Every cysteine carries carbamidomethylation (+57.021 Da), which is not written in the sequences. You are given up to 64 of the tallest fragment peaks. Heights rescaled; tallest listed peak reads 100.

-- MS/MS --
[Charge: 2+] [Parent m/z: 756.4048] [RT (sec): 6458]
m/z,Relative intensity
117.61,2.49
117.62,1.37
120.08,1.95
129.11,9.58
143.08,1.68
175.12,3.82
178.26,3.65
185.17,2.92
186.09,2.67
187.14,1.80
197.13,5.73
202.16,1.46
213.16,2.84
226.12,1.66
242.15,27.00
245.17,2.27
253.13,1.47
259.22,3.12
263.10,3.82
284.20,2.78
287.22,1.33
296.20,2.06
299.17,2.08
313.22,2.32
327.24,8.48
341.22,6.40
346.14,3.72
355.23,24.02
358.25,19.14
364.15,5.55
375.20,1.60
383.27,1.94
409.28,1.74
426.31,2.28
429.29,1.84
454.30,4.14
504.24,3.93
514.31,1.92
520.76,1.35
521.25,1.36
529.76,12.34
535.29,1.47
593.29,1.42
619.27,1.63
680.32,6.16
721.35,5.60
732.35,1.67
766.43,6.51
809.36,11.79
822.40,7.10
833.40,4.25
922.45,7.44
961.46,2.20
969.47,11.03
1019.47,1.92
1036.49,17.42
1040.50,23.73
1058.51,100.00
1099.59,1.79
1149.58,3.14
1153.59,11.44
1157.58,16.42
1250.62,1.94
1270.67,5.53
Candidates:
1. AAVIVPQTLDEAER - 99%
Molecular formula: C65H110N18O23 | Monoisotopic mass: 1510.7991 Da | Precursor mass error: -2.7 ppm | Cleavages seen: 11 of 13 | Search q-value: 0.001 | Protein match: Pantothenate synthetase (panC, Q2JZU1) | Taxon: Rhizobium etli | Precursor neutral mass: 1510.795 Da | Residues whose order the peaks leave open: A12-E13
Fragment ions: y1 (175.12) | y3 (375.20) | y4 (504.24) | y5 (619.27) | y6 (732.35) | y7 (833.40) | y8 (961.46) | y9 (1058.51) | y9 2+ (529.76) | y10 (1157.58) | y11 (1270.67) | b2 (143.08) | b3 (242.15) | b4 (355.23) | b5 (454.30) | y9-H2O (1040.50) | y9-H2O 2+ (520.76) | y9-NH3 2+ (521.25) | a4 (327.24) | a5 (426.31) | int. VI-CO (185.17) | int. VP (197.13) | int. VI (213.16) | int. PQ (226.12) | int. AVI (284.20) | int. AVIV (383.27) | int. VIVP (409.28)

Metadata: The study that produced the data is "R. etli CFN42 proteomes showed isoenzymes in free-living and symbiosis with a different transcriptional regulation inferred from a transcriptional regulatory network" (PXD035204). Species sampled: Rhizobium etli CFN 42. Comparative proteomics of Rhizobium etli CFN42 grown free-living for 6 h in ammonium-succinate minimal medium versus bacteroids isolated from Phaseolus vulgaris nodules at 18 days post-inoculation. Protein profiles were used to identify condition-specific isoenzymes and to infer transcriptional regulatory networks for each state. The digestion used trypsin. MS/MS on LTQ, fragmentation by HCD.